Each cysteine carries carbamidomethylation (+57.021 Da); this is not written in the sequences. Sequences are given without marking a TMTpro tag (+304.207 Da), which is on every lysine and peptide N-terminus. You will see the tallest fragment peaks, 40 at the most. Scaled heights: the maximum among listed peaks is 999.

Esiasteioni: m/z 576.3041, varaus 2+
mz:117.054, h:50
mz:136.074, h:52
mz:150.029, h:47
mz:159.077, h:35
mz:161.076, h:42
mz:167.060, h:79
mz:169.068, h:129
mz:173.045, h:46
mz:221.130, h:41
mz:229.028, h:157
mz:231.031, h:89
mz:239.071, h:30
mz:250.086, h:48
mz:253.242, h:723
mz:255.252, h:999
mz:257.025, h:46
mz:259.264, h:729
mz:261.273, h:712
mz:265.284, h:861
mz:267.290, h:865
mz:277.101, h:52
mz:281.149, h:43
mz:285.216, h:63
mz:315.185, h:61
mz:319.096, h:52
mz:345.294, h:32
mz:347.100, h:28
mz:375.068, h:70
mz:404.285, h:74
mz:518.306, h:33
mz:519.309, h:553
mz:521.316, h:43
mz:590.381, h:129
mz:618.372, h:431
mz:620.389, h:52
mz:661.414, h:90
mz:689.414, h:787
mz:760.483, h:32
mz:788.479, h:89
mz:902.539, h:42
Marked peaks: 250.086 = y2, 404.285 = b1, 519.309 = b2, 618.372 = b3, 689.414 = b4, 788.479 = b5, 902.539 = b6, 347.100 = y3-NH3, 590.381 = a3, 760.483 = a5
Assignment: VDVAVNCA
Estimated probability: 99%
Competing matches: nothing close
Elemental formula: C42[13C]7H83N11[15N]2O16S
Calculated mass: 1150.5977 Da
Mass error: -3.5 ppm
Intensity explained: 26%
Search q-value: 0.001
Residues whose order the peaks leave open: C7-A8

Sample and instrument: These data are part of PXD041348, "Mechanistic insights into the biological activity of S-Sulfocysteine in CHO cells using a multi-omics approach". In terms of species, the sample is from Cricetulus griseus. Experimental condition: run type: fraction series; strain: CHO-K1 GS; material: cells; extract: tryptic peptides, high pH reversed-phase fraction; fraction: fraction 1. Enzyme used for proteolysis: trypsin. Instrument | timsTOF Pro.